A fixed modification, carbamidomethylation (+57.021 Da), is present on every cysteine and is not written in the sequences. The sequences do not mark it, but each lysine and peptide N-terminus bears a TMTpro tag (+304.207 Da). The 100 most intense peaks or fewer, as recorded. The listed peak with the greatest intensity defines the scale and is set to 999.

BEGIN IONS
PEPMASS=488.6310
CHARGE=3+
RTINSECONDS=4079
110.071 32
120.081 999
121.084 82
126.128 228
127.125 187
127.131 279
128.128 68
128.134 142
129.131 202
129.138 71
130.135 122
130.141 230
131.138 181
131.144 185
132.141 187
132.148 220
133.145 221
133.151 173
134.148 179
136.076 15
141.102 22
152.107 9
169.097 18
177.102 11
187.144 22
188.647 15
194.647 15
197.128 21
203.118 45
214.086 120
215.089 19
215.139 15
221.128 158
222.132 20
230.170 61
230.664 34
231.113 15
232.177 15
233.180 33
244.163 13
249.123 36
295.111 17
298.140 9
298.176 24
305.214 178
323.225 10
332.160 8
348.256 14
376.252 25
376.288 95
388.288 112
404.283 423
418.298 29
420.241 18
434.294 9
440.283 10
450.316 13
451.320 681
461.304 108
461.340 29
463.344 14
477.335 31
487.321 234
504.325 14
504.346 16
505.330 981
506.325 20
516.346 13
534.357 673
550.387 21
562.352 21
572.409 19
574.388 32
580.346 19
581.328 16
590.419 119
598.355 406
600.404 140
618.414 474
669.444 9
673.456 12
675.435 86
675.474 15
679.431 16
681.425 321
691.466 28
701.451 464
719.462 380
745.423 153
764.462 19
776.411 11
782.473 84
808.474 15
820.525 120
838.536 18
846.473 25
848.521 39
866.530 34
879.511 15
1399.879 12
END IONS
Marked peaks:
y1: 451.320
y2: 598.355
y3: 745.423
y4: 846.473
b1: 404.283
b2: 505.330
b3: 618.414
b4: 719.462
b5: 866.530
y1-NH3: 434.294
y2-CH4SO: 534.357
y2-H2O: 580.346
y2-NH3: 581.328
y3-CH4SO: 681.425
y4-CH4SO: 782.473
b3-H2O: 600.404
b4-H2O: 701.451
b5-H2O: 848.521
a1: 376.288
a2: 477.335
a3: 590.419
a4: 691.466
a5: 838.536
internal TI-CO: 187.144
internal TI-H2O: 197.128
internal TI: 215.139
internal TF-CO: 221.128
internal TF-H2O: 231.113
internal TF: 249.123
internal FM[Oxidation]: 295.111
imm. F: 120.081
intact tag: 305.214
reporter: 126.128
reporter: 127.125
reporter: 127.131
reporter: 128.128
reporter: 128.134
reporter: 129.131
reporter: 129.138
reporter: 130.135
reporter: 130.141
reporter: 131.138
reporter: 131.144
reporter: 132.141
reporter: 132.148
reporter: 133.145
reporter: 133.151
reporter: 134.148
imm. F isotope: 121.084
internal TF-CO isotope: 222.132
Proposed sequence: VTITFM[Oxidation]K
Probability: 0.99
Other possibilities: -
Modified residues: oxidation on M6
Monoisotopic mass: 1462.8715 Da
Intensity explained: 86%
Cleavages seen: 6 of 6
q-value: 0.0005
Precursor neutral mass: 1462.871 Da
Residues the ladder does not order: none

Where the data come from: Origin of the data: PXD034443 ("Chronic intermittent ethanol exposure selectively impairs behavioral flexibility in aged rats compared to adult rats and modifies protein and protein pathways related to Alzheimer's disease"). In terms of species, the sample is from Rattus norvegicus. Conditions of this sample: material: hippocampus; time: young adult (8 weeks old at start); tmt mix: ethanol gavage and water gavage rats; fraction: 19. Cleaved with trypsin. Instrument for these spectra: Q Exactive HF.